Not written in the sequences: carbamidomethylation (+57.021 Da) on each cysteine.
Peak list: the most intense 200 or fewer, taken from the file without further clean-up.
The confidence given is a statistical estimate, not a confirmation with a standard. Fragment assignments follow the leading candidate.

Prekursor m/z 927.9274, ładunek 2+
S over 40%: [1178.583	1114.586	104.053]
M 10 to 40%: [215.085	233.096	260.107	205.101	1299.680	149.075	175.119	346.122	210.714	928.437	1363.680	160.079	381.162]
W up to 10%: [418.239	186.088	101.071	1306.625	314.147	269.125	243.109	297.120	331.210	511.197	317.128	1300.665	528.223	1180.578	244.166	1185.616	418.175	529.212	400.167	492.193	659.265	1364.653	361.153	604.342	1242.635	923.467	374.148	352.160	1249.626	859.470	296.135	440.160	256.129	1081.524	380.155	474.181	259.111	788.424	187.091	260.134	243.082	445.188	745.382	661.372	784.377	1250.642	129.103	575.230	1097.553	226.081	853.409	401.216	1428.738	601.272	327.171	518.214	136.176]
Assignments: 101.071 (Q immonium); 104.053 (M immonium); 175.119 (y1); 186.088 (internal QG); 205.101 (a2); 215.085 (b2-H2O); 233.096 (b2); 243.109 (internal QGG); 256.129 (internal PGT); 260.107 (internal MQ); 314.147 (internal QGGA); 317.128 (internal MQG); 331.210 (y3); 346.122 (b3-H2O); 361.153 (internal TMQ); 374.148 (internal MQGG); 401.216 (y4-NH3); 418.175 (internal TMQG); 418.239 (y4); 474.181 (b4-H2O); 492.193 (b4); 604.342 (y6); 659.265 (b7-H2O); 788.424 (y8-CH4SO); 853.409 (y18-H2O(2+)); 859.470 (y9-CH4SO); 923.467 (y9); 1081.524 (y11); 1114.586 (y12-CH4SO); 1178.583 (y12); 1185.616 (y13-CH4SO); 1249.626 (y13); 1306.625 (y14); 1363.680 (y15)
Rank 1: MTMQGGAPGTATM(ox)SVSGVR
ID confidence: 99%
Chemical formula: C73H127N23O27S3
Share of listed intensity explained: 69%
Protein match: Membrane protein (H16_A0993, Q0KCY5)
Position in protein: 53-71
Species: Cupriavidus necator
Residues the ladder does not order: M1-T2, M3-Q4, G9-T10, A11-M13, S14-V15, G17-V18

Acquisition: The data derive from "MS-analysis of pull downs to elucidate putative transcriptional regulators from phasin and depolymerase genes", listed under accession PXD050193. The material is from Cupriavidus necator H16. Sample details: strain: Re2058/pCB113 (derived from H16); material: promoter pull-down eluate from crude protein extract; medium: mineral salts medium with canola oil and urea; treatment: promoter DNA pull-down. Proteins were cut into peptides with trypsin. Instrument of acquisition: Q Exactive HF. Peaks come from MaxQuant's processed lists, in which most multiply charged fragments are given as 1+.